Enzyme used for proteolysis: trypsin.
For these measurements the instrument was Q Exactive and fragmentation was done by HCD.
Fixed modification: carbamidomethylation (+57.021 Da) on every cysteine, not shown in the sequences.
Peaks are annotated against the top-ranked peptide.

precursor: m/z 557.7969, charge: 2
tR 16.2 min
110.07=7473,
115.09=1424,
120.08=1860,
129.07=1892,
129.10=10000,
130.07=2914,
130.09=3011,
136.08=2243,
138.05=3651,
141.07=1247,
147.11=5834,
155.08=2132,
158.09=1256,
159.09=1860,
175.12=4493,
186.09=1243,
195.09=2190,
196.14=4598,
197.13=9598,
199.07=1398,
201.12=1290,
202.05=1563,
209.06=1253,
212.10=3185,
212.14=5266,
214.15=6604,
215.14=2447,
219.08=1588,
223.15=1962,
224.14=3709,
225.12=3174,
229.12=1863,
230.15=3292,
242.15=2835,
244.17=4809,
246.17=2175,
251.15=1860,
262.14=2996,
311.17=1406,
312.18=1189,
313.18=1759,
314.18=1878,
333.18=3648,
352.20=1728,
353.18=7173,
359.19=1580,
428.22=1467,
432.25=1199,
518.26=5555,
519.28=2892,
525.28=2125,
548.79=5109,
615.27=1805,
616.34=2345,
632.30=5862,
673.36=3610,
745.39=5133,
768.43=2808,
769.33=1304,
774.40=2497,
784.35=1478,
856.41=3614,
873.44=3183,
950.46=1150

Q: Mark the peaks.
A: y(1) 147.11, y(2) 262.14, y(3) 333.18, y(5) 518.26, y(6) 632.30, y(7) 745.39, y(8) 873.44, b(2) 242.15, y(1)-H2O 129.10, y(1)-NH3 130.09, y(6)-NH3 615.27, y(8)-NH3 856.41, y(8)-H2O^2 428.22, b(2)-H2O 224.14, b(2)-NH3 225.12, b(3)-H2O 352.20, b(3)-NH3 353.18, b(9)-H2O 950.46, a(2) 214.15, precursor-H2O^2 548.79

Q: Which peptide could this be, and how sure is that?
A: QLQLNGQADK
Conf.: 99%
Next best: none in contention

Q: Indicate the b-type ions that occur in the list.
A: b2.

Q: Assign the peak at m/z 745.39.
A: The annotation at m/z 745.39 is y(7), which stands for the last 7 residues (LNGQADK), charge 1+.

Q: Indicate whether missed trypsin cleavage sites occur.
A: Zero.

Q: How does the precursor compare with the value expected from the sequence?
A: From the calculated m/z, 557.7962, an error of +1.3 ppm follows.